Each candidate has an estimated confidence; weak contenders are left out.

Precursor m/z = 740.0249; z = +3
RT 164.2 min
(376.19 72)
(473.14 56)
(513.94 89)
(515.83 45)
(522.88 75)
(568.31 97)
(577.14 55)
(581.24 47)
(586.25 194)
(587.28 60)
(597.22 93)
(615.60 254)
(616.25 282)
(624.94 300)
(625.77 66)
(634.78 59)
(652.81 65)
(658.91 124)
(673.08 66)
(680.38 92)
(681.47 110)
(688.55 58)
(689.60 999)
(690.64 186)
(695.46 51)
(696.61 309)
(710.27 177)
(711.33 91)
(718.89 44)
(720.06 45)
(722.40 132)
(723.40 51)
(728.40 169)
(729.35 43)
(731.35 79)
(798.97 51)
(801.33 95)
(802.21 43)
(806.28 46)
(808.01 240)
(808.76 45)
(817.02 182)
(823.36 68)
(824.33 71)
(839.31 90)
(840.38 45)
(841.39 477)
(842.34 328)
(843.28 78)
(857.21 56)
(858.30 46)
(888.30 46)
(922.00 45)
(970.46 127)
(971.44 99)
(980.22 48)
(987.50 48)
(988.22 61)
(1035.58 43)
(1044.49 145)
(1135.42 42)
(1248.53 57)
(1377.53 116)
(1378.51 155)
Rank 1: [TMT6plex]-WQEQSC[Carbamidomethyl]SLEPSAPEDLL (prob. 0.90)
PTMs: a TMT 6/10/11-plex tag on the N-terminus and carbamidomethylation on C6; Share of listed intensity explained: 52%; Organism: Homo sapiens; Precursor neutral mass: 2217.053 Da; Order not fixed by the main ion series: W1-Q4, C6-S7, P10-A12, P13-D15
Labelled peaks:
(376.19 72) = ?
(473.14 56) = ?
(513.94 89) = ?
(515.83 45) = ?
(522.88 75) = ?
(568.31 97) = y5-H2O or b7²⁺
(577.14 55) = ?
(581.24 47) = ?
(586.25 194) = y5
(587.28 60) = y5 iso1
(597.22 93) = ?
(615.60 254) = ?
(616.25 282) = b8-H2O²⁺ or b8-NH3²⁺
(624.94 300) = b8²⁺
(625.77 66) = ?
(634.78 59) = ?
(652.81 65) = ?
(658.91 124) = ?
(673.08 66) = ?
(680.38 92) = b9-H2O²⁺
(681.47 110) = ?
(688.55 58) = ?
(689.60 999) = b9²⁺
(690.64 186) = ?
(695.46 51) = ?
(696.61 309) = ?
(710.27 177) = ?
(711.33 91) = ?
(718.89 44) = ?
(720.06 45) = ?
(722.40 132) = ?
(723.40 51) = ?
(728.40 169) = ?
(729.35 43) = ?
(731.35 79) = ?
(798.97 51) = ?
(801.33 95) = b4
(802.21 43) = b4 iso1
(806.28 46) = ?
(808.01 240) = b12-H2O²⁺
(808.76 45) = ?
(817.02 182) = b12²⁺
(823.36 68) = y8-H2O
(824.33 71) = ?
(839.31 90) = ?
(840.38 45) = ?
(841.39 477) = y8
(842.34 328) = y8 iso1
(843.28 78) = ?
(857.21 56) = ?
(858.30 46) = ?
(888.30 46) = b5
(922.00 45) = ?
(970.46 127) = y9
(971.44 99) = y9 iso1
(980.22 48) = ?
(987.50 48) = b15²⁺
(988.22 61) = ?
(1035.58 43) = ?
(1044.49 145) = ?
(1135.42 42) = b7
(1248.53 57) = b8
(1377.53 116) = b9
(1378.51 155) = ?

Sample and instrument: Biological source: Homo sapiens. Brain capillaries lysed in DDM buffer, sonicated, reduced/alkylated, TCA-precipitated, LysC/trypsin digested, TMT 10-plex labelled, pooled, high-pH reversed-phase fractionated into 8 fractions; LC-MS2/MS3 on Orbitrap Fusion. Proteins were cut into peptides with trypsin. The mass spectrometer used was Orbitrap Fusion, with CID as the fragmentation method. Low-resolution MS/MS; allow 0.5 m/z on fragment masses.